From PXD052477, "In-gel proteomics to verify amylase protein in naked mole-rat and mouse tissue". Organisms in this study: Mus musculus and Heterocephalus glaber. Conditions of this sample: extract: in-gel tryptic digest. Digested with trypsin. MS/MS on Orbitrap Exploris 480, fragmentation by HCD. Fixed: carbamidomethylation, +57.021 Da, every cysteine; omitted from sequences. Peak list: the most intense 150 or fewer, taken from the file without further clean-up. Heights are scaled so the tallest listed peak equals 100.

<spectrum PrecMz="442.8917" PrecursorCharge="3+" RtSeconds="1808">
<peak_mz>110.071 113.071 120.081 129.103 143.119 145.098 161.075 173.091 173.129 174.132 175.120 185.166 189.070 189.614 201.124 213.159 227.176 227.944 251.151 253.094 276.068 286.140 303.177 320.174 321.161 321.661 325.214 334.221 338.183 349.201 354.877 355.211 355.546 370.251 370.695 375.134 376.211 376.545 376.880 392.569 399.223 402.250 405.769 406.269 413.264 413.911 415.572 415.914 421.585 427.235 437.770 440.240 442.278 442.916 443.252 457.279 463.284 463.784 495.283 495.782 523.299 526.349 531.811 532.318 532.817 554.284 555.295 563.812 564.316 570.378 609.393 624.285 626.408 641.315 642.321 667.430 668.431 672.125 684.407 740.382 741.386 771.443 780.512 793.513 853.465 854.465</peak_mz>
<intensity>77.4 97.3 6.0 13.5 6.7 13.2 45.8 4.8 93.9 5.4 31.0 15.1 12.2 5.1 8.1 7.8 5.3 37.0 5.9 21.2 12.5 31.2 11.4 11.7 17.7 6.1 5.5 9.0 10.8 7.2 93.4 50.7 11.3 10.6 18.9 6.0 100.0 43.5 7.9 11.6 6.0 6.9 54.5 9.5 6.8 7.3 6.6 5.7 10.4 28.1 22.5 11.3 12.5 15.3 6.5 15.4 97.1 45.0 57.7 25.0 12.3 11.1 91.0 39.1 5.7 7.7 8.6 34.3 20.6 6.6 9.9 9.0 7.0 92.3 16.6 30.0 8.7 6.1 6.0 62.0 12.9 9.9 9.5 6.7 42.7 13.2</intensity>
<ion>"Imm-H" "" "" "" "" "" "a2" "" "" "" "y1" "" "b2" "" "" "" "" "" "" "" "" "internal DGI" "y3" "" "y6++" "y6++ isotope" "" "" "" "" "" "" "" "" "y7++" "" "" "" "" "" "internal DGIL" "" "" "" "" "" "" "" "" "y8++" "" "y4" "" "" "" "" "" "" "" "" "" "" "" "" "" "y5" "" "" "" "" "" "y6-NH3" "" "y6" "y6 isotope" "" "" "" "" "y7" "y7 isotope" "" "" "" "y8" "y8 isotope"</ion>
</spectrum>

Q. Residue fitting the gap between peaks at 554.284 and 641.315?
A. A residue mass of 87.032, that of serine (S), matches the observed gap of 87.031.

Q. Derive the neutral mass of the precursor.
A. 1325.653 Da, which is the difference m/z − 1.00728 multiplied by 3.

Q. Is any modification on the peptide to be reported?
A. No modifications to list.

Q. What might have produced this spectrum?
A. GMDGILVSNHGAR
Match confidence: 99%

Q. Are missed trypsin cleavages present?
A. The peptide contains none.

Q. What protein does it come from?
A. (S)-2-hydroxy-acid oxidase (Hao1, A0AAX6P0C9, Heterocephalus glaber), residues 251 to 263 (shared; other genes: 1).